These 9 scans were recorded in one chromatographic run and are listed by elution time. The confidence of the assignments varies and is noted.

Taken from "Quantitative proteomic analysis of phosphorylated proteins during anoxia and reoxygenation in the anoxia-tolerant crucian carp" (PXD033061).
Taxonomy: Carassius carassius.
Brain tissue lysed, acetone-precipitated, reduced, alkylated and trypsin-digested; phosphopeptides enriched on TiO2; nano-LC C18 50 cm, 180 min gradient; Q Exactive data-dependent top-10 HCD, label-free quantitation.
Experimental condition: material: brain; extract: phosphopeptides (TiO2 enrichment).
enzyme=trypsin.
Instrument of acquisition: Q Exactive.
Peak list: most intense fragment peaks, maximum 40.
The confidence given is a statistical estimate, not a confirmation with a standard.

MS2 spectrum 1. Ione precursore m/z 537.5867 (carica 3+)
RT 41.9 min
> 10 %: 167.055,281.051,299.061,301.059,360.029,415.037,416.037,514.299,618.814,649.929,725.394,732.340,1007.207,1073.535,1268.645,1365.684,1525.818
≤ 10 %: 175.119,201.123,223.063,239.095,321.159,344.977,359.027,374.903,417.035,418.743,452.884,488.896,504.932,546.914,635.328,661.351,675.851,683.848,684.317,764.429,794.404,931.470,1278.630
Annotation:
  175.119 y1
  504.932 p-H3PO4+++
  514.299 y4
  725.394 y6
  732.340 y12++
  794.404 y7-H3PO4
  931.470 y8-H3PO4
  1268.645 y11-H3PO4
  1365.684 y12-H3PO4
Likeliest peptide: FPSLHHS(+79.97)PNPIER
How sure: 0.98
Modified residues: phosphorylation on S7

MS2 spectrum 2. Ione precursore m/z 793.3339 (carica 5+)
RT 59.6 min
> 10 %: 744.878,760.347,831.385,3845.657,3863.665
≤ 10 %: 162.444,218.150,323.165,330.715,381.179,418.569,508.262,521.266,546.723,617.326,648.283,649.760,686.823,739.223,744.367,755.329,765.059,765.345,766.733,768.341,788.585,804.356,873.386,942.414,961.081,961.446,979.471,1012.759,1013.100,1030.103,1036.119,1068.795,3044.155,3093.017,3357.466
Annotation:
  218.150 y2
  323.165 b5++
  508.262 b4
  521.266 b9++
  648.283 y6
  755.329 y13++
  760.347 b6
  768.341 b13-NH3++
  831.385 b7
  979.471 y9
Likeliest peptide: DRVHHDAPLS(+79.97)SKEHDDGTNFDYDHDAFLGEDEAK
How sure: 0.35
Alternatives: DRVHHDAPLSS(+79.97)KEHDDGTNFDYDHDAFLGEDEAK (0.30); DRVHHDAPLSSKEHDDGT(+79.97)NFDYDHDAFLGEDEAK (0.20)

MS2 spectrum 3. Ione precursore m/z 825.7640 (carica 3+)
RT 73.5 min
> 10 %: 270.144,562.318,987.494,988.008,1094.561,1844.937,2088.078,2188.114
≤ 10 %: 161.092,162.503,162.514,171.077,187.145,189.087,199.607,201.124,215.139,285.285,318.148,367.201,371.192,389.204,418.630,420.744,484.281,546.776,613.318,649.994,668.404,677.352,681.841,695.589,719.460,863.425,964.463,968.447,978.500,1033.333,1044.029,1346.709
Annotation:
  161.092 a2
  171.077 b2-H2O
  187.145 int TL-CO
  189.087 b2
  201.124 int TV
  215.139 int TL
  270.144 b3-H2O
  371.192 b4-H2O
  389.204 b4
  484.281 b5-H2O
  562.318 y5
  613.318 b6-H2O
  677.352 y6
  863.425 y7
  978.500 y17-H2O++
  987.494 y17++
  1044.029 y18++
  1094.561 y19++
  1346.709 y11
  1844.937 y16
  2188.114 y19
Likeliest peptide: STVTLEGDNLVQVQKWDGKETK
How sure: 0.90
Modified residues: none

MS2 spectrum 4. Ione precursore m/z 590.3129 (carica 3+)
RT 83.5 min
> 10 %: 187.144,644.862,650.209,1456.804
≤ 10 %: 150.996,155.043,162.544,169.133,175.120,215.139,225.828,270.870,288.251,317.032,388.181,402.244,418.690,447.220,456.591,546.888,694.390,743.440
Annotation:
  175.120 y1
  187.144 a2
  215.139 b2
  402.244 y4
  644.862 y13++
  694.390 y14++
  743.440 y7
  1456.804 y15-H3PO4
Likeliest peptide: TIS(+79.97)VTGSTAKDIIVAGR
How sure: 0.85
Modified residues: phosphorylation on S3

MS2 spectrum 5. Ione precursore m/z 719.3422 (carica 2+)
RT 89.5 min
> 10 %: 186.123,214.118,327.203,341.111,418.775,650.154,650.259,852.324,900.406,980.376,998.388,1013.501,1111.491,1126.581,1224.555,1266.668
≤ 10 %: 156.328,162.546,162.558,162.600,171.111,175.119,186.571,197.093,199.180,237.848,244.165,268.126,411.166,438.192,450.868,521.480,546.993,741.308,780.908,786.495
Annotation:
  186.123 a2
  197.093 b2-NH3
  214.118 b2
  244.165 y2
  327.203 b3
  411.166 y3
  741.308 y6
  852.324 y7-NH3
  900.406 y8-H3PO4
  980.376 y8-H2O
  998.388 y8
  1013.501 y9-H3PO4
  1111.491 y9
  1126.581 y10-H3PO4
  1224.555 y10
Likeliest peptide: NVIIEQSWGS(+79.97)PK
How sure: 0.95
Modified residues: phosphorylation on S10

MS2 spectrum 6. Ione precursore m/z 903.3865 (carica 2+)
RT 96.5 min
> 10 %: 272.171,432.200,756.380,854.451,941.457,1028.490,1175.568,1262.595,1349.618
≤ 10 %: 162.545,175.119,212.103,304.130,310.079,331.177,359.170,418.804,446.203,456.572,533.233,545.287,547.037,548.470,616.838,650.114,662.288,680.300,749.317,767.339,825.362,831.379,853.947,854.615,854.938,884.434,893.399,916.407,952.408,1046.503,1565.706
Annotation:
  175.119 y1
  212.103 b3-H3PO4
  272.171 y2
  310.079 b3
  359.170 b4-H3PO4
  432.200 y3
  446.203 b5-H3PO4
  533.233 b6-H3PO4
  545.287 y4
  680.300 b7-H3PO4
  756.380 y6
  767.339 b8-H3PO4
  884.434 y7
  941.457 y8
  952.408 b10-H3PO4
  1028.490 y9
  1175.568 y10
  1262.595 y11
  1349.618 y12
  1565.706 y14-H3PO4
Likeliest peptide: AAS(+79.97)FSSFSGQPNIC(+57.02)PR
How sure: 0.99
Modified residues: phosphorylation on S3 and carbamidomethylation on C14

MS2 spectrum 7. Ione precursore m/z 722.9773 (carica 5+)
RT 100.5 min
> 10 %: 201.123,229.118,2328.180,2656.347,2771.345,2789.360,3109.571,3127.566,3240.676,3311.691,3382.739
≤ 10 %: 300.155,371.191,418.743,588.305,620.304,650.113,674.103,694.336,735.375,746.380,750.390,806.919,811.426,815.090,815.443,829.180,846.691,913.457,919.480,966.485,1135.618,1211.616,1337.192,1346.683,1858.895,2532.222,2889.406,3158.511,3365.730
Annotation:
  201.123 a2
  229.118 b2
  300.155 b3
  371.191 b4
  806.919 y14-NH3++
  1135.618 y10
  2328.180 y21
  2656.347 y24
  3109.571 y28-H2O
  3127.566 y28
  3240.676 y29
  3311.691 y30
  3365.730 y31-NH3
  3382.739 y31
Likeliest peptide: DLAALEDKVNTLGGEADRLQQTHPQNASQIHLK
How sure: 0.90
Modified residues: none

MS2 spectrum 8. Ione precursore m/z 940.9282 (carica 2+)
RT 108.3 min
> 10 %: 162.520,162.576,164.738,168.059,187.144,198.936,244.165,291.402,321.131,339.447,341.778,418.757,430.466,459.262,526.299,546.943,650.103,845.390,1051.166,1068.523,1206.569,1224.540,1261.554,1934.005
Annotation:
  244.165 y2
  459.262 y4
  1068.523 y9
Likeliest peptide: T(+79.97)ISGSISSPMFAYSQPK
How sure: 0.30
Alternatives: TISGSISS(+79.97)PMFAYSQPK (0.10); TISGS(+79.97)ISSPMFAYSQPK (0.05); TISGSIS(+79.97)SPMFAYSQPK (0.05)

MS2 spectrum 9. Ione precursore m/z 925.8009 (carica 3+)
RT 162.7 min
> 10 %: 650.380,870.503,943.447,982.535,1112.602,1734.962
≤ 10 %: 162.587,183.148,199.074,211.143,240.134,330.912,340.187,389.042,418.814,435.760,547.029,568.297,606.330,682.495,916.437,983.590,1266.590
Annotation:
  183.148 int IP-CO
  211.143 int IP
  340.187 int PLE
  435.760 y8++
  568.297 int PLEVE
  870.503 y8
  943.447 b10-H3PO4
  983.590 y9
  1734.962 y16
Likeliest peptide: S(+79.97)SMAGLSVDIPSPLEVELPGVDVQKK
How sure: 0.20
Alternatives: SSMAGLS(+79.97)VDIPSPLEVELPGVDVQKK (0.20); SS(+79.97)MAGLSVDIPSPLEVELPGVDVQKK (0.15)